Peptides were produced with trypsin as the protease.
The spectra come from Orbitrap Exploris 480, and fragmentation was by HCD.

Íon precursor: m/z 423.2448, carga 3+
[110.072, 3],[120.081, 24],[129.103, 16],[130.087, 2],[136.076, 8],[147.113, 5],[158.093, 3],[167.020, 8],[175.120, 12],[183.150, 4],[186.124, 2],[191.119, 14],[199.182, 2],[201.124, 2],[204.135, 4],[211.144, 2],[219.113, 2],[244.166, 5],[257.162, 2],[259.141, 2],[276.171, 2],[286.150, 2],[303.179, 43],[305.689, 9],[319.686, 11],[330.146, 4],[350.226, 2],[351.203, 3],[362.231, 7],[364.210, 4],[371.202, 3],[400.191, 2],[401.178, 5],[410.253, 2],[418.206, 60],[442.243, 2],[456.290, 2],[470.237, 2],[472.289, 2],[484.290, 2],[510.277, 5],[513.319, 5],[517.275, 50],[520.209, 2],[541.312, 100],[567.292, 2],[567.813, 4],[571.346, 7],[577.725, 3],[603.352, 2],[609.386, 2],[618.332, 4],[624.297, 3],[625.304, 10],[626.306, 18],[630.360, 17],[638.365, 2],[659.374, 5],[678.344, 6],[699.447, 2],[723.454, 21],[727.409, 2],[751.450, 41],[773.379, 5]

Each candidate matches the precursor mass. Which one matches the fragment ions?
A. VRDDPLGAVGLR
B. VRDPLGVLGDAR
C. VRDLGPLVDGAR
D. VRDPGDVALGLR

It is C, VRDLGPLVDGAR. Matched fragment ions of the b and y series: 2 for A, 6 for B, 14 for C and 2 for D.

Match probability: 99%
Matched peaks: 158.093: y_1-17, 175.120: y_1, 183.150: PL-28 internal, 211.144: PL internal, 259.141: y_5^2+, 286.150: y_3-17, 303.179: y_3, 319.686: b_6^2+, 364.210: y_7^2+, 371.202: b_3, 401.178: y_4-17, 418.206: y_4, 442.243: RDLG internal, 484.290: b_4, 513.319: a_5, 517.275: y_5, 541.312: b_5, 630.360: y_6, 638.365: b_6, 723.454: a_7, 727.409: y_7, 751.450: b_7